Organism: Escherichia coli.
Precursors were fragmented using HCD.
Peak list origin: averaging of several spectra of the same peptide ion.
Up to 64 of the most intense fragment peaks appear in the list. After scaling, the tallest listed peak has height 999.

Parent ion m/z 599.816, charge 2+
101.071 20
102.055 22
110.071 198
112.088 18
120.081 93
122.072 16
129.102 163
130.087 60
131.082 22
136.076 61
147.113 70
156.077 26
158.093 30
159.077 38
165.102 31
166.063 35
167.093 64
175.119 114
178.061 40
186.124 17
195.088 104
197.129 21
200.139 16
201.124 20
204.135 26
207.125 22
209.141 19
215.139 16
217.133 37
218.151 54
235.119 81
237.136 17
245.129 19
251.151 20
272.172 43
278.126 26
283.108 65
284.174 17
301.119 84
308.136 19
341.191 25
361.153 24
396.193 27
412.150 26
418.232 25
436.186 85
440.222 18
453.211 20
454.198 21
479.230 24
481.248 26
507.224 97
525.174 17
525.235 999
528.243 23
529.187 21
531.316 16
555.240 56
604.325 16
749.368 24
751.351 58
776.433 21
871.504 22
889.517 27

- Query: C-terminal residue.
  Lysine, i.e. K.

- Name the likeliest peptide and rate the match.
  * GHM[Oxidation]NVLLAEAK (99%)

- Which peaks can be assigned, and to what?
  immonium H 110.071; y1-H2O 129.102; b2 195.088; y1 147.113; a2 167.093; y1-NH3 130.087; b5 555.240; y2 218.151; b5++ 278.126; y4 418.232; immonium E 102.055; y2-NH3 201.124; y2-H2O 200.139; y5 531.316; b6-CH4SO 604.325

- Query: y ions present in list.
  y1, y2, y4 and y5.

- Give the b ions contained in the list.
  b2 and b5.

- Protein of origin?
  NAD(P) transhydrogenase subunit beta (pntB, P0AB67), residues 353 to 363.

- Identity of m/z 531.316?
  mz=531.316; ion=y5; description=the last 5 residues (LAEAK), charge 1+